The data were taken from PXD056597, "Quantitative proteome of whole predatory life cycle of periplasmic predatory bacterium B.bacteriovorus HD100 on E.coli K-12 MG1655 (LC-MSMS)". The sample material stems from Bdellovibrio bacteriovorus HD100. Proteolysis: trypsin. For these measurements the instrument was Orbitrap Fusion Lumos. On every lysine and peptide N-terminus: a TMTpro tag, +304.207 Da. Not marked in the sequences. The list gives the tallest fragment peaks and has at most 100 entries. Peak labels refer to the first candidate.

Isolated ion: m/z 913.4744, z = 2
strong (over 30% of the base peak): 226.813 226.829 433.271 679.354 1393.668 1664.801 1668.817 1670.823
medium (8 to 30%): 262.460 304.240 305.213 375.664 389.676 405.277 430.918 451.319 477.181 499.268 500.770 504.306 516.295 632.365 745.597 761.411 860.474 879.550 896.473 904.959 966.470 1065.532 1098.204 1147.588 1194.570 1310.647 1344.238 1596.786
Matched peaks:
516.295,y4
679.354,y5
966.470,y8
1065.532,y9
1194.570,y10
1393.668,y12
433.271,b1
504.306,b2
632.365,b3
761.411,b4
860.474,b5
1147.588,b8
1310.647,b9
499.268,y4-NH3
405.277,a1
904.959,precursor-NH3^2+
305.213,whole tag
Hits:
  QAQEVSAEYPMIR | firm, 99%
Mass error: -1.2 ppm; Cleavages seen: 7 of 12; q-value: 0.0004; Source protein: MutS-like mismatch repair protein, ATPases (mutS, Q6MJ71); Residues: 122-134; Residues whose order the peaks leave open: S6-E8, P10-R13